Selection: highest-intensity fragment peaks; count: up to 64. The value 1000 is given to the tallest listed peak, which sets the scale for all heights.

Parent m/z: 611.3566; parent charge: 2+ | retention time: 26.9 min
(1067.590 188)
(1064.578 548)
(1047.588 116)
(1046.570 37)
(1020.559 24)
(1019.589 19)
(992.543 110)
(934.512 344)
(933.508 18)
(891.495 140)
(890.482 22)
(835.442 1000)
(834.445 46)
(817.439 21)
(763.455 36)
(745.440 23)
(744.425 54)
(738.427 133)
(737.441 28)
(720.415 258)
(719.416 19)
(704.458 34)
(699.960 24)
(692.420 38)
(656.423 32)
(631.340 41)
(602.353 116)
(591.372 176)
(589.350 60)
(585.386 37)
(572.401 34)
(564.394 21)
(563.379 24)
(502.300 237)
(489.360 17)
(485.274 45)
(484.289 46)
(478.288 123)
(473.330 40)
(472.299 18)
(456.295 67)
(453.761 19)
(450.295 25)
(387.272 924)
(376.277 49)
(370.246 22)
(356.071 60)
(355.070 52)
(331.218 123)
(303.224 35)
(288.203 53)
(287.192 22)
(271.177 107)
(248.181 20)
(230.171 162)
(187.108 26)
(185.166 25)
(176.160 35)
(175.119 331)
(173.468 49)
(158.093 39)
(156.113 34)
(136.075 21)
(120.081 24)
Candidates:
#1 [TMT6plex]-TFLEN[Deamidated]VIR (0.99)
Modifications: a TMT 6/10/11-plex tag on the N-terminus and deamidation on N5 | Elemental formula: C53[13C]4H93N12[15N]O16 | Monoisotopic mass: 1220.6968 Da | Bonds covered: 7 of 7 | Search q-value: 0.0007 | Neutral mass: 1220.699 Da
What each peak is:
835.442: b5
387.272: y3
934.512: b6
175.119: y1
720.415: b4
502.300: y4
591.372: b3
230.171: tag ion
891.495: y7
331.218: b1
478.288: b2
602.353: p-H2O^2
1047.588: b7
271.177: y2-NH3
744.425: y6
288.203: y2
484.289: y4-H2O
485.274: y4-NH3
631.340: y5
158.093: y1-NH3
692.420: a4
303.224: a1
450.295: a2
563.379: a3
120.081: Imm-F
370.246: y3-NH3

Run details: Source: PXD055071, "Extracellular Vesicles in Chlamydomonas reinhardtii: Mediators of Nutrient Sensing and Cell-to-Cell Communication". Source species: Chlamydomonas reinhardtii. Cells grown in TAP or nitrogen-free TAP under continuous light at 25 °C; extracellular vesicles isolated from culture medium and proteins analysed by LC-MS/MS on an Orbitrap Fusion. Conditions of this sample: material: extracellular vesicles from culture medium. Proteins were digested with trypsin. MS instrument: Orbitrap Fusion | fragmentation: HCD.